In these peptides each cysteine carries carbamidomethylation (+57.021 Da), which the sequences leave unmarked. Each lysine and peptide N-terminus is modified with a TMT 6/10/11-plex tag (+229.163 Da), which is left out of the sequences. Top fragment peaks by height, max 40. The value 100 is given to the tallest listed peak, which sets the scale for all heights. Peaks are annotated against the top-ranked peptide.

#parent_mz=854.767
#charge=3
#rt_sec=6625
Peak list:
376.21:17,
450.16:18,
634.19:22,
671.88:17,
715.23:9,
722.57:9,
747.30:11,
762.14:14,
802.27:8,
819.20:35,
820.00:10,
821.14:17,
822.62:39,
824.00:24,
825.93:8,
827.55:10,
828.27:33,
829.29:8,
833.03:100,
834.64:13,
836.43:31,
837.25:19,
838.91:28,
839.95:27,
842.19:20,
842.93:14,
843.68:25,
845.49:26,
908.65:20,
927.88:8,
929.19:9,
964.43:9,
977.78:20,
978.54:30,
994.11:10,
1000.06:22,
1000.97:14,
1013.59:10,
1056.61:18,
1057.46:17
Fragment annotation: 450.16 -> y3+, 634.19 -> y5+, 671.88 -> b10++, 722.57 -> b11++, 747.30 -> y6+, 836.43 -> y14-H2O++, 845.49 -> y14++ or a6+, 908.65 -> b14++
Putative peptide: LAPQAYQNQVTNEEIAIDCR
Assignment confidence: about even

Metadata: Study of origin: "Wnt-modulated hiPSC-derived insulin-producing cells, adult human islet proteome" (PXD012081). The specimen is from Homo sapiens. Peptides were generated by digestion with trypsin. MS/MS on Orbitrap Fusion, fragmentation by CID. Fragment masses are of low resolution, good to about 0.5 m/z.